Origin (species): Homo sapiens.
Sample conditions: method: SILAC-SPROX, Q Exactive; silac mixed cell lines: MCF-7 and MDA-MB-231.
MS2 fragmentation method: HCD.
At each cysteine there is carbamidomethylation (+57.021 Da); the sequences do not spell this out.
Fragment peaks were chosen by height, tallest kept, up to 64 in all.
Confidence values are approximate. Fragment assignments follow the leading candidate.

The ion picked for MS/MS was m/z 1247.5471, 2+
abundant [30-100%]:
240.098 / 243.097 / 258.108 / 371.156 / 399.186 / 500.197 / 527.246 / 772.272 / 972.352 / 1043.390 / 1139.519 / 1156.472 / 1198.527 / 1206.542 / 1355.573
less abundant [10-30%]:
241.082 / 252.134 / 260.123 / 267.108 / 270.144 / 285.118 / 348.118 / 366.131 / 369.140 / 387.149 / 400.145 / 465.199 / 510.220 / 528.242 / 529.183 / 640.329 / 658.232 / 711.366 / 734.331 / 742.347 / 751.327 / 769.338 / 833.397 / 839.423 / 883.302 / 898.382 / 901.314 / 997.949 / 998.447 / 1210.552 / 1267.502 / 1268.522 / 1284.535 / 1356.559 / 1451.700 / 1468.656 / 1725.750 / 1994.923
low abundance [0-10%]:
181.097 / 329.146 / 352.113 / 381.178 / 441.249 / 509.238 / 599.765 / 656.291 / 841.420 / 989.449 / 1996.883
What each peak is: y2+ (285.118), y3+ (400.145), y4+ (529.183), y5+ (658.232), y6+ (772.272), y7+ (901.314), y8+ (972.352), y9+ (1043.390), y10+ (1156.472), y11+ (1284.535), y12+ (1355.573), y13+ (1468.656), y15+ (1725.750), y18++ (997.949), b2+ (243.097), b3+ (371.156), b4+ (500.197), b7+ (769.338), b8+ (898.382), b10+ (1139.519), b11+ (1210.552), b13+ (1451.700), y2-H2O+ (267.108), y7-H2O+ (883.302), y11-NH3+ (1267.502), b7-H2O+ (751.327), int(EQ-H2O) (240.098), int(PTA-H2O) (252.134), int(EQ) (258.108), int(PTA) (270.144), int(AEQ) (329.146), int(EQE-H2O) (369.140), int(EQE) (387.149), int(EPTA) (399.186), int(PTAEQ) (527.246), int(PTAEQL) (640.329), y18++ M+1 (998.447)
Ranking:
* (+42.01)-AEQEPTAEQLAQIAAENEEDEH: 0.99
Mods: acetylation on the N-terminus; Theoretical neutral mass: 2493.0779 Da; Matched intensity: 73%; Taxon: Homo sapiens; Neutral mass: 2493.080 Da; Stretches of unproven order: A1-E2, P5-A7, E21-H22